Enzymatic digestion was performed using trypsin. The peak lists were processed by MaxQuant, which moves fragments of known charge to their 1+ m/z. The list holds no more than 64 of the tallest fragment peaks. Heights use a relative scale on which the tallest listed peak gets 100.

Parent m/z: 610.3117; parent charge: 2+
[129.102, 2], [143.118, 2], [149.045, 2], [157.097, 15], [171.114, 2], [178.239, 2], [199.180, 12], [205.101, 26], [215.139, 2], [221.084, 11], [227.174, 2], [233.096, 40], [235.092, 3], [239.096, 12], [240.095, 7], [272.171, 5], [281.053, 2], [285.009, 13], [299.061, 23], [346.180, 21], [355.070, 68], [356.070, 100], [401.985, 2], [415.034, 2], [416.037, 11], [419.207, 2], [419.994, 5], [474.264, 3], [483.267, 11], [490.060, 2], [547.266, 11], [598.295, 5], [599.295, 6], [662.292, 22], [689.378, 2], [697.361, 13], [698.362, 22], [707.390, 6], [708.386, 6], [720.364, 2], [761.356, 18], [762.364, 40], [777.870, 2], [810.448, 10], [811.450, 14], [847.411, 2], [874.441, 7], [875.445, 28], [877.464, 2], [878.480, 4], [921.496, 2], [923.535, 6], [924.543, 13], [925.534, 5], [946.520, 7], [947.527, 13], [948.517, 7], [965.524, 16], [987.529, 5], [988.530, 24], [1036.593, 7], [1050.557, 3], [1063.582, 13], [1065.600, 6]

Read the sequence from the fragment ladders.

The precursor is at m/z 610.3117, its charge is 2+, and its neutral mass is 1218.609 Da.

y series, reading in from the C-terminus, initial value water plus a proton (19.018):
y2 272.171: +253.153 = a gap that could be P + R
y3 419.207: +147.036 = M(+15.99)
y4 547.266: +128.059 = Q
y5 662.292: +115.026 = D
y6 761.356: +99.064 = V
y7 874.441: +113.085 = L/I
y8 987.529: +113.088 = L/I
From the last y ion to the whole peptide (MH+): 232.09 = a gap that could be M + T

b-ion ladder, read starting at the N-terminus, from a single proton (1.007):
b2 233.096: +232.089 = a gap that could be M + T
b3 346.180: +113.084 = L/I

Partial sequence: <gap 232.089>LLVDQM[Oxidation]<gap 253.153>. L is written for L/I.

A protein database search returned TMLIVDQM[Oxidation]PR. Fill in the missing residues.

232.089: TM, 232.088 by calculation
253.153: PR, 253.154 by calculation
The whole peptide comes to 1218.610 Da, against 1218.609 measured.

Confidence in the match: 99%
Annotation: 205.101 is a2, 233.096 is b2, 272.171 is y2, 346.180 is b3, 419.207 is y3, 483.267 is y4-64, 547.266 is y4, 598.295 is y5-64, 662.292 is y5, 697.361 is y6-64, 761.356 is y6, 810.448 is y7-64, 874.441 is y7, 923.535 is y8-64, 987.529 is y8